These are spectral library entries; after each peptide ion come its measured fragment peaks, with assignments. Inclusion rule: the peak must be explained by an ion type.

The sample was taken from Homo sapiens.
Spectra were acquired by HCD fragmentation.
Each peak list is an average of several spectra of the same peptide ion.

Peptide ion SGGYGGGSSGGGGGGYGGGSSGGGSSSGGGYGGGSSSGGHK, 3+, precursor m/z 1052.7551
136.076 <999> immonium Y
145.060 <135> b(2)
202.082 <247> b(3)
259.103 <123> internal-GGGS
284.171 <79> y(2)
398.215 <147> y(4)
404.156 <103> b(5)-H2O
461.179 <112> b(6)-H2O
485.247 <159> y(5)
518.200 <123> b(7)-H2O
572.279 <171> y(6)
605.232 <100> b(8)-H2O
659.311 <106> y(7)
716.333 <203> y(8)
773.354 <323> y(9)
812.365 <80> y(10)-H2O
830.375 <925> y(10)
971.396 <115> y(25)(2+)
993.438 <208> y(11)
1050.460 <235> y(12)
1107.483 <271> y(13)
1164.502 <464> y(14)
1223.995 <63> y(32)(2+)
1251.534 <332> y(15)
1338.569 <228> y(16)
1425.597 <67> y(17)
1539.639 <79> y(19)
1596.660 <151> y(20)
1683.691 <60> y(21)
Assignment confidence: almost certain

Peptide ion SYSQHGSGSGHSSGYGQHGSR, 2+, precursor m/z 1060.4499
110.071 <395> immonium H
175.118 <145> y(1)
195.087 <163> internal-HG
223.107 <198> a(2)
319.172 <167> y(3)
456.231 <189> y(4)
575.257 <232> a(5)
603.251 <162> b(5)
641.312 <211> y(6)
759.326 <154> y(16)(2+)
819.350 <176> y(17)-NH3(2+)
827.856 <512> y(17)(2+)
861.396 <223> y(8)
883.375 <175> y(18)-NH3(2+)
935.400 <212> y(19)(2+)
948.425 <356> y(9)
1035.459 <598> y(10)
1051.444 <485> precursor-H2O(2+)
1085.437 <178> b(11)
1229.537 <336> y(12)
1373.594 <320> y(14)
1460.623 <309> y(15)
1517.646 <999> y(16)
1654.701 <153> y(17)
Assignment confidence: almost certain